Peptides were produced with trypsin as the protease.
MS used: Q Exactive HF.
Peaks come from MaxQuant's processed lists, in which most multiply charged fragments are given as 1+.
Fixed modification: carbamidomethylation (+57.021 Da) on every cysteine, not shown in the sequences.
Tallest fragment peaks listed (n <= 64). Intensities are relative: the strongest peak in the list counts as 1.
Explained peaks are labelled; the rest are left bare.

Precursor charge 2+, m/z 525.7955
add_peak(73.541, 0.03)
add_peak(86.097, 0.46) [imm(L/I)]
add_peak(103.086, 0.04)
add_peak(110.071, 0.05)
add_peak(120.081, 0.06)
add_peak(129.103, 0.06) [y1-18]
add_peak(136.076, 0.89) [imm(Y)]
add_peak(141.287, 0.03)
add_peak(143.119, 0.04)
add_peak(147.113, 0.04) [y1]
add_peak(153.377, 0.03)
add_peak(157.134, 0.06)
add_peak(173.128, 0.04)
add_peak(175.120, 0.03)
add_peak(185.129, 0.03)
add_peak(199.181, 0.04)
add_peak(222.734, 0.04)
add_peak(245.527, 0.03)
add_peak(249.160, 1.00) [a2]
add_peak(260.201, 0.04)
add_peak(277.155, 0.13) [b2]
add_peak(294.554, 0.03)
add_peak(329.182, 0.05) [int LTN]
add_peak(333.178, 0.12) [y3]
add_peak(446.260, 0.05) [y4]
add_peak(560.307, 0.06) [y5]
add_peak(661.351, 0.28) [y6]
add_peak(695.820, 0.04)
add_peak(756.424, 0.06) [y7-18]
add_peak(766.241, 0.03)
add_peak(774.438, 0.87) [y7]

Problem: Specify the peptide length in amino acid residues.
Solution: It contains 9 residues.

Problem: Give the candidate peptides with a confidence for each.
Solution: YILTNLGEK (confidence 0.99)